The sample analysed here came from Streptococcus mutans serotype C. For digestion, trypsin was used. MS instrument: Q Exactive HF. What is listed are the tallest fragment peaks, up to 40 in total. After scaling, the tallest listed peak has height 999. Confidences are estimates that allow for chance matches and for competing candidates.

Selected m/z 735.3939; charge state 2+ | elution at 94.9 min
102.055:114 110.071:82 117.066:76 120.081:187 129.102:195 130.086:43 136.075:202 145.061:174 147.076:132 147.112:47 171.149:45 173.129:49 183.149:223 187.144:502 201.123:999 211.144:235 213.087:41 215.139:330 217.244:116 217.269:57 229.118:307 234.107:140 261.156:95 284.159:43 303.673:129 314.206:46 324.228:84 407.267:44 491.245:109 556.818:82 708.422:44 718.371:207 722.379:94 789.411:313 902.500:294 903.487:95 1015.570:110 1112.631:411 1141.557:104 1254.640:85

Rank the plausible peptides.
* DIEPLLANLTENK: 99%

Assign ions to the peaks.
102.055 Imm-E
129.102 y1-18
130.086 y1-17
147.112 y1
183.149 int PL-28
187.144 int LT-28
201.123 a2
211.144 int PL
215.139 int LT
229.118 b2
261.156 y2
324.228 int PLL
491.245 y4
556.818 y10^2+
718.371 y6
789.411 y7
902.500 y8
1015.570 y9
1112.631 y10

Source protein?
2,3,4,5-tetrahydropyridine-2,6-dicarboxylate N-acetyltransferase (dapH, Q8DVY7), residues 53 to 65.